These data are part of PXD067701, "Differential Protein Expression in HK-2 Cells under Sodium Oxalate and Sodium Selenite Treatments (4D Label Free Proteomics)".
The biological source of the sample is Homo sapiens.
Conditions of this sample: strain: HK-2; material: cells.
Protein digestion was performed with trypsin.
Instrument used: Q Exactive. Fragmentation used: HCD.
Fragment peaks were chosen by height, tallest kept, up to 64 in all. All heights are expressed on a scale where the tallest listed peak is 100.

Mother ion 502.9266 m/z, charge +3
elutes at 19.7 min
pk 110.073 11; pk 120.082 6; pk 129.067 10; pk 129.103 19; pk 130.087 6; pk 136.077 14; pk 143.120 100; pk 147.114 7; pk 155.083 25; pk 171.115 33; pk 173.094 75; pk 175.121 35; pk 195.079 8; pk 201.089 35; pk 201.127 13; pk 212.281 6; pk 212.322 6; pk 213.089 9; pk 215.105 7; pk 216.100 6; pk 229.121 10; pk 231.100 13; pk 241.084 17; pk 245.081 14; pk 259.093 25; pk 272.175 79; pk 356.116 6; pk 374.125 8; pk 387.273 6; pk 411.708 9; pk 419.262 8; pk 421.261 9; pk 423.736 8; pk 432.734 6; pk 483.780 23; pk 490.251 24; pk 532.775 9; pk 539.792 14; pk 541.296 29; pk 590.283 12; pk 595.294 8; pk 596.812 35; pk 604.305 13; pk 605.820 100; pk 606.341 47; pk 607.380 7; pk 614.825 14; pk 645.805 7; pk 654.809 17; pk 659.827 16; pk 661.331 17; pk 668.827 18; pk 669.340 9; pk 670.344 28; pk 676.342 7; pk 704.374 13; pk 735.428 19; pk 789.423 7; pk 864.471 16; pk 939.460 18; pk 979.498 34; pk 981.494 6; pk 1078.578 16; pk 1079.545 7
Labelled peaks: a2 at 143.120 | y1 at 175.121 | y8 at 979.498 | b2 at 171.115 | y8^2+ at 490.251 | y6 at 735.428 | y11^2+ at 668.827 | y11-H2O^2+ at 659.827 | y9 at 1078.578 | y7 at 864.471 | y9^2+ at 539.792 | y10^2+ at 604.305 | y3 at 421.261 | y10-H2O^2+ at 595.294 | y7-H2O^2+ at 423.736 | int DEE at 374.125 | y7^2+ at 432.734 | imm. F at 120.082
Peptide: AVEEVDEEGKFVR
Confidence in the match: 0.99
PTMs: none; Formula: C65H103N17O24; Mass error: +14.4 ppm; Source protein: Prelamin-A/C (LMNA, P02545); Residues: 441-453; Stretches of unproven order: A1-V2, E8-K10, F11-V12